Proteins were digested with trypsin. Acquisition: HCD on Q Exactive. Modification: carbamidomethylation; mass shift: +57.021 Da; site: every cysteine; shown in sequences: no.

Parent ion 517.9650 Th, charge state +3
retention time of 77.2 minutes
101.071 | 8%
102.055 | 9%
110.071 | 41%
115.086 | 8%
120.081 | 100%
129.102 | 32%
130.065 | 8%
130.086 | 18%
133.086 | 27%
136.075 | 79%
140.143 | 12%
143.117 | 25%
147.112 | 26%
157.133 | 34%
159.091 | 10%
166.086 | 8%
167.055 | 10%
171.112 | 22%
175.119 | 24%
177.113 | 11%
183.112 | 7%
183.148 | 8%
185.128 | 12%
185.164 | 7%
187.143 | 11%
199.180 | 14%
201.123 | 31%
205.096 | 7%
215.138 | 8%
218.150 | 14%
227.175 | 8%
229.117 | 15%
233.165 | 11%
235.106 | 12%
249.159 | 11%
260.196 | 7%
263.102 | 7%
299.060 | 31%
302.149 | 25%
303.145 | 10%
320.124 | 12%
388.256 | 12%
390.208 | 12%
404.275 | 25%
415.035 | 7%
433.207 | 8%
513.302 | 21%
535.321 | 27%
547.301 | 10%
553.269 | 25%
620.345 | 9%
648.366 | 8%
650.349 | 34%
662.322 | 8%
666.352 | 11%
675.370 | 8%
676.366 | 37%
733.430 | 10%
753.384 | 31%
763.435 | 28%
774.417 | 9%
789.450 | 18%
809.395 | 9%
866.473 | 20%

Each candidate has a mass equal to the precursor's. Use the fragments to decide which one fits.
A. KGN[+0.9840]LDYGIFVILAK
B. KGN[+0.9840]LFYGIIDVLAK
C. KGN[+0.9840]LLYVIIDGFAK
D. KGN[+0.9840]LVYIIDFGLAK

D. Ion types: b and y; matched: 2 for A, 2 for B, 6 for C and 9 for D.

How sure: 95%
Peak annotations: 120.081 F immonium, 136.075 Y immonium, 676.366 b6, 650.349 y6, 129.102 y1-H2O, 201.123 y2-NH3, 763.435 y7, 535.321 y5, 147.112 y1, 513.302 b5, 789.450 b7, 130.086 y1-NH3, 218.150 y2, 320.124 internal-DFG, 388.256 y4, 675.370 y12-NH3(2+), 648.366 a6, 433.207 internal-IDFG